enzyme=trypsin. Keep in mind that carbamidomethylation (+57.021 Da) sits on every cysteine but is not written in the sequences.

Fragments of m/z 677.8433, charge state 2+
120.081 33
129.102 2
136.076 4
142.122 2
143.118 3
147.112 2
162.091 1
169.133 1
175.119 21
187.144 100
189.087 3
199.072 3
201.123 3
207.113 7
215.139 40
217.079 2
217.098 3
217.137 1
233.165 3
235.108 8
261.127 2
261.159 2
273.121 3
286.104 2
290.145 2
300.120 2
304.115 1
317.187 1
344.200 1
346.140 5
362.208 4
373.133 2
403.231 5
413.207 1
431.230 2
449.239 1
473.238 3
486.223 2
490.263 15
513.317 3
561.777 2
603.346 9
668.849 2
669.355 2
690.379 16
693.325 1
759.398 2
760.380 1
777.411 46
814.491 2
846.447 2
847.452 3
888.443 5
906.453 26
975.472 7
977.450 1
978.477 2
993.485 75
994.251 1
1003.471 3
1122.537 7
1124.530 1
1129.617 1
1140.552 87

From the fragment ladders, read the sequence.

Precursor neutral mass is 1353.672 Da (m/z 677.8433, charge state 2+).

y series, read from the C-terminus, starting from water plus a proton (19.018):
y1 175.119: +156.101 = R
y2 290.145: +115.026 = D
y3 403.231: +113.086 = L/I
y4 490.263: +87.032 = S
y5 603.346: +113.083 = L/I
y6 690.379: +87.033 = S
y7 777.411: +87.032 = S
y8 906.453: +129.042 = E
y9 993.485: +87.032 = S
y10 1140.552: +147.067 = F
From the final y ion to the full peptide (MH+): 214.13 = a gap that may be L/I + T (this step gives no order)

From the N-terminus, the b series, with one proton (1.007) as its origin:
b2 215.139: +214.132 = a gap that may be L/I + T (this step gives no order)
b3 362.208: +147.069 = F
b4 449.239: +87.031 = S

Result: (214.132 Da)FSESSLSLDR, incomplete where a mass is shown. L is written for L/I.

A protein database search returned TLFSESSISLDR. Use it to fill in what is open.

The gap of 214.132 is TL, calculated 214.132.
Total: 1353.678 Da calculated, 1353.672 Da from the precursor.

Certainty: confident
Annotation: 120.081 (imm(F)), 175.119 (y(1)), 187.144 (a(2)), 201.123 (int SI), 207.113 (int FS-CO), 215.139 (b(2)), 217.098 (int FS-H2O), 233.165 (int LF-CO), 235.108 (int FS), 261.159 (int LF), 273.121 (y(2)-NH3), 286.104 (int SES-H2O), 290.145 (y(2)), 304.115 (int SES), 344.200 (b(3)-H2O), 362.208 (b(3)), 403.231 (y(3)), 431.230 (b(4)-H2O), 449.239 (b(4)), 473.238 (y(4)-NH3), 490.263 (y(4)), 561.777 (y(10)-H2O 2+), 603.346 (y(5)), 690.379 (y(6)), 759.398 (y(7)-H2O), 760.380 (y(7)-NH3), 777.411 (y(7)), 888.443 (y(8)-H2O), 906.453 (y(8)), 975.472 (y(9)-H2O), 993.485 (y(9)), 1122.537 (y(10)-H2O), 1140.552 (y(10))